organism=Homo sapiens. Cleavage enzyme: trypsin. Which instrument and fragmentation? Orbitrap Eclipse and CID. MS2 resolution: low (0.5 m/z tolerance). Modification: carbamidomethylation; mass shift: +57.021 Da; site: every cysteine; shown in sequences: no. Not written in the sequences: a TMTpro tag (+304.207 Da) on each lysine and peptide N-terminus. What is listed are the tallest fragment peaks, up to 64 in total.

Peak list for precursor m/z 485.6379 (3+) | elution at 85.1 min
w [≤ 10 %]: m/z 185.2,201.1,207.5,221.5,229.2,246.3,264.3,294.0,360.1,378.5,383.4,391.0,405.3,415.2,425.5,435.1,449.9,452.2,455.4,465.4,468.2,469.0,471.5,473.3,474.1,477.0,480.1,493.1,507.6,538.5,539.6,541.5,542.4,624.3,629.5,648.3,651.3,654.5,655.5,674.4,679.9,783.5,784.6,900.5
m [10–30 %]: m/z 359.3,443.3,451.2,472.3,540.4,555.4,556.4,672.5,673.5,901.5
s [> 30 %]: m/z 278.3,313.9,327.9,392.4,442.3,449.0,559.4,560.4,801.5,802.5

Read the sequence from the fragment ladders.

For precursor m/z 485.6379 and charge 3+: neutral mass 1453.892 Da.

y series, C-terminal residue first, counted from water plus a proton (19.018):
y2 246.3: +227.3 = a gap that could be A + R, or L/I + N, or Q + V
y3 359.3: +113.0 = L/I
y4 472.3: +113.0 = L/I
y5 559.4: +87.1 = S
y6 672.5: +113.1 = L/I
y7 801.5: +129.0 = E
Between the last y ion and the whole peptide (MH+): 653.4 = a gap that could be W + Y, after taking off the terminal +304.21

Reading the b ions from the N-terminus, with a proton (1.007) as the start:
b1 442.3: +441.3 = H with the terminal +304.21
b2 555.4: +113.1 = L/I
b3 654.5: +99.1 = V
b4 783.5: +129.0 = E

These singly charged ions give only part of the sequence: HLVELSLL<gap 227.3>. L stands for leucine or isoleucine, which have the same mass.

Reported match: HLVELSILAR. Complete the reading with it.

- AR: calculated 227.138, observed 227.3
The peptide's calculated mass is 1453.894 Da.

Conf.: 99%
Peak assignments: 392.4 b_4^2, 449.0 b_5^2, 327.9 b_3^2, 442.3 b_1, 278.3 b_2^2, 559.4 y_5, 801.5 y_7, 555.4 b_2, 359.3 y_3, 672.5 y_6, 472.3 y_4, 443.3 b_1 13C, 451.2 y_8^2, 654.5 b_3, 473.3 y_4 13C, 246.3 y_2, 229.2 y_2-NH3, 783.5 b_4